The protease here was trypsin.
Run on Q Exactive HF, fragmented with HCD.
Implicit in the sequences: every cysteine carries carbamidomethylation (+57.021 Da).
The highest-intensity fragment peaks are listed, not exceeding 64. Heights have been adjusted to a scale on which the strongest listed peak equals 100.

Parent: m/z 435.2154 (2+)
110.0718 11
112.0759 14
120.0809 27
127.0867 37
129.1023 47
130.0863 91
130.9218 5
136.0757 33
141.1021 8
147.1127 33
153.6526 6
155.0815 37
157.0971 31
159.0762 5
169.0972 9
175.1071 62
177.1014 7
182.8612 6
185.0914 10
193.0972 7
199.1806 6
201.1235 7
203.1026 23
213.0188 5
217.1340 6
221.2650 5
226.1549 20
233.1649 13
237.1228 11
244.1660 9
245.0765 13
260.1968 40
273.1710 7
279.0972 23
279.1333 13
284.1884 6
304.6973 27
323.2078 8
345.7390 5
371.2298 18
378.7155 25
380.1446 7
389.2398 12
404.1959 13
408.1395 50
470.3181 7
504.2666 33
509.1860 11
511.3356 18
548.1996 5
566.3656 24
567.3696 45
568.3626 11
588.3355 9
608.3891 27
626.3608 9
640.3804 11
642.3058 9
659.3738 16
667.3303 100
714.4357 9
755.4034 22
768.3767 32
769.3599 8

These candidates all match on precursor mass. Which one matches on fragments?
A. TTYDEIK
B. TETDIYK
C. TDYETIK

The answer is TTYDEIK, option A.

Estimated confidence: 99%
Assigned peaks: y1 +K at 147.11 | y2 +I at 260.20 | y3 +E at 389.24 | y4 +D at 504.27 | y5 +Y at 667.33 | y6 +T at 768.38 | b2 +TT at 203.10 | y1-H2O at 129.10 | y1-NH3 at 130.09 | y3-H2O at 371.23 | b2-H2O at 185.09 | a2 at 175.11 | internal-TYD at 380.14 | internal-YDE at 408.14 | internal-TYDE at 509.19 | Y immonium at 136.08